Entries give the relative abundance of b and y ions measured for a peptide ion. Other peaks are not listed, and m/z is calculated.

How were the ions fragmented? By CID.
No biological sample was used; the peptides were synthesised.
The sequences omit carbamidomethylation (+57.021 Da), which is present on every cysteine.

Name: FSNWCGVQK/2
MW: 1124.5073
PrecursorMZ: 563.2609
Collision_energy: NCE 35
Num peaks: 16
235.108 23 b(2)
275.171 15 y(2)
349.151 13 b(3)
374.240 15 y(3)
389.189 5 y(6) 2+
431.261 51 y(4)
446.211 44 y(7) 2+
535.230 26 b(4)
591.292 100 y(5)
695.261 17 b(5)
752.282 3 b(6)
777.371 73 y(6)
851.350 14 b(7)
891.414 94 y(7)
978.446 23 y(8)
979.409 32 b(8)

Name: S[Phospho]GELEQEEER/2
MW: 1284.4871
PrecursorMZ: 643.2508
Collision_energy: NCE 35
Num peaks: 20
225.027 17 b(2)
304.162 19 y(2)
345.656 1 y(5) 2+
354.070 92 b(3)
410.178 4 y(6) 2+
433.204 21 y(3)
467.154 36 b(4)
531.241 5 y(8) 2+
559.752 9 y(9) 2+
562.247 42 y(4)
596.196 56 b(5)
690.305 100 y(5)
724.255 12 b(6)
819.348 84 y(6)
853.298 9 b(7)
932.432 98 y(7)
982.340 4 b(8)
1061.475 3 y(8)
1111.383 5 b(9)
1118.496 1 y(9)

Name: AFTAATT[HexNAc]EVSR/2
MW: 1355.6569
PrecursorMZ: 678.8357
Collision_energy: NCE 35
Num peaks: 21
219.113 13 b(2)
262.151 77 y(2)
320.160 45 b(3)
361.219 37 y(3)
391.198 100 b(4)
397.698 3 y(5) 2+
462.235 80 b(5)
490.262 76 y(4)
519.259 3 y(8) 2+
563.282 80 b(6)
569.783 36 y(9) 2+
643.317 6 y(10) 2+
794.389 69 y(5)
867.409 2 b(7)
895.437 85 y(6)
966.474 43 y(7)
996.452 9 b(8)
1037.511 28 y(8)
1095.521 20 b(9)
1138.559 12 y(9)
1182.552 6 b(10)

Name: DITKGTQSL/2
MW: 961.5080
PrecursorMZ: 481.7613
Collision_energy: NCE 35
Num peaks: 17
219.134 21 y(2)
229.118 31 b(2)
330.166 8 b(3)
347.193 5 y(3)
367.706 2 y(7) 2+
372.698 1 b(7) 2+
416.214 23 b(8) 2+
424.248 2 y(8) 2+
448.240 1 y(4)
458.261 12 b(4)
505.262 10 y(5)
515.282 2 b(5)
616.330 8 b(6)
633.357 10 y(6)
734.404 100 y(7)
744.389 31 b(7)
831.421 16 b(8)

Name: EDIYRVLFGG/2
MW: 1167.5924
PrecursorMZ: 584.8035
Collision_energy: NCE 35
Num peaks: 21
245.077 3 b(2)
280.129 33 y(3)
324.695 2 y(6) 2+
339.166 2 b(5) 2+
358.161 5 b(3)
388.701 2 b(6) 2+
393.213 7 y(4)
445.243 4 b(7) 2+
462.769 7 y(8) 2+
492.282 9 y(5)
518.777 100 b(8) 2+
520.282 4 y(9) 2+
521.224 5 b(4)
547.287 25 b(9) 2+
648.383 11 y(6)
677.325 5 b(5)
776.394 8 b(6)
811.446 16 y(7)
889.478 45 b(7)
924.530 8 y(8)
1036.546 11 b(8)

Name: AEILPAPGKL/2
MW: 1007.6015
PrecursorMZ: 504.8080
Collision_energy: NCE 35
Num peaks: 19
201.087 12 b(2)
260.197 1 y(2)
291.684 3 y(6) 2+
314.171 31 b(3)
317.218 2 y(3)
404.768 4 y(8) 2+
414.271 40 y(4)
427.255 68 b(4)
439.261 9 b(9) 2+
469.289 2 y(9) 2+
485.308 2 y(5)
524.308 2 b(5)
582.361 100 y(6)
595.345 33 b(6)
692.398 2 b(7)
695.445 17 y(7)
749.419 1 b(8)
808.529 20 y(8)
877.514 7 b(9)

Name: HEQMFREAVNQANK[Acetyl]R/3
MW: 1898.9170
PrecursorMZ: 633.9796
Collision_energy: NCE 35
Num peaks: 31
267.109 11 b(2)
329.685 1 y(5) 2+
345.224 2 y(2)
386.707 1 y(6) 2+
395.167 2 b(3)
415.192 2 b(6) 2+
459.267 5 y(3)
471.759 2 y(8) 2+
479.714 3 b(7) 2+
515.232 10 b(8) 2+
526.208 4 b(4)
530.305 9 y(4)
564.766 14 b(9) 2+
614.331 6 y(10) 2+
621.788 20 b(10) 2+
658.363 7 y(5)
673.276 2 b(5)
685.817 10 b(11) 2+
687.865 6 y(11) 2+
721.336 3 b(12) 2+
753.386 10 y(12) 2+
772.406 12 y(6)
778.357 2 b(13) 2+
817.415 100 y(13) 2+
863.410 4 b(14) 2+
871.474 3 y(7)
881.936 85 y(14) 2+
942.512 3 y(8)
1029.457 1 b(8)
1071.554 1 y(9)
1128.526 2 b(9)

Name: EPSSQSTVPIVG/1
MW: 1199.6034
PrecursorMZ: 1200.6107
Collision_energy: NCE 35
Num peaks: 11
385.245 2 y(4)
484.313 2 y(5)
529.225 2 b(5)
616.257 2 b(6)
672.393 1 y(7)
717.305 3 b(7)
800.451 2 y(8)
816.373 100 b(8)
1026.510 13 b(10)
1071.568 2 y(11)
1125.579 42 b(11)

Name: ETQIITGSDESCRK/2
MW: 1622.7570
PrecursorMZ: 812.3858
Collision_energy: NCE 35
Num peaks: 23
303.214 3 y(2)
359.156 10 b(3)
463.245 1 y(3)
472.240 18 b(4)
520.227 3 y(9) 2+
550.277 12 y(4)
576.769 4 y(10) 2+
585.324 8 b(5)
633.311 7 y(11) 2+
679.319 38 y(5)
686.372 4 b(6)
697.341 11 y(12) 2+
739.333 6 b(13) 2+
743.393 1 b(7)
747.865 15 y(13) 2+
794.346 71 y(6)
881.378 12 y(7)
938.400 51 y(8)
945.452 4 b(9)
1039.447 100 y(9)
1152.531 54 y(10)
1265.615 12 y(11)
1477.659 3 b(13)